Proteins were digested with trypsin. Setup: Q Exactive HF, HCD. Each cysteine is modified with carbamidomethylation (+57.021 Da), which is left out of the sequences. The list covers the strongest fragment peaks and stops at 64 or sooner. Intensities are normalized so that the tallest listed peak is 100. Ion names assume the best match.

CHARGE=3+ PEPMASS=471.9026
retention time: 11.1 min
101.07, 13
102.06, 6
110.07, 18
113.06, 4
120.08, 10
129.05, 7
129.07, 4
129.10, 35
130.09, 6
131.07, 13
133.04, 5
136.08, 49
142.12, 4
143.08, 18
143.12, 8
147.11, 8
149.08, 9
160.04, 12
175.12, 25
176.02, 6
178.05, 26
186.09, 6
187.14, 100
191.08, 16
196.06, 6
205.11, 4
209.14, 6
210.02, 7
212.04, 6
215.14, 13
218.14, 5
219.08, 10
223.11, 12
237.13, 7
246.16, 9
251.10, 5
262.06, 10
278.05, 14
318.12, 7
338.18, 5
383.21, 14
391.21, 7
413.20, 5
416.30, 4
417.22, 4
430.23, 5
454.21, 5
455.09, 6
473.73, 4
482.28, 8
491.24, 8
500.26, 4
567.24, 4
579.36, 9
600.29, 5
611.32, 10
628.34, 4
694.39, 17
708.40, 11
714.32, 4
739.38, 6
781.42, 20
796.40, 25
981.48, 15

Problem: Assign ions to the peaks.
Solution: 101.07 is immonium Q; 102.06 is immonium E; 110.07 is immonium H; 175.12 is y1; 187.14 is a2; 215.14 is b2; 246.16 is y2; 383.21 is y3; 482.28 is y4; 491.24 is y9^2; 600.29 is y11^2; 611.32 is y5; 739.38 is y6; 796.40 is y7; 981.48 is y9

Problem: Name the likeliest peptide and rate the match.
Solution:
* TISMGQGQEVHAR - confident

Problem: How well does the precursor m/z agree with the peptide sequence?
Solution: m/z calculated: 471.9016. Resulting error: +2.1 ppm.

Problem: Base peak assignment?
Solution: m/z 187.14 is assigned as a2, that is, the first 2 residues (TI), charge 1+, minus CO.

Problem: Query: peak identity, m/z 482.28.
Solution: m/z 482.28 = y4; the last 4 residues (VHAR), charge 1+.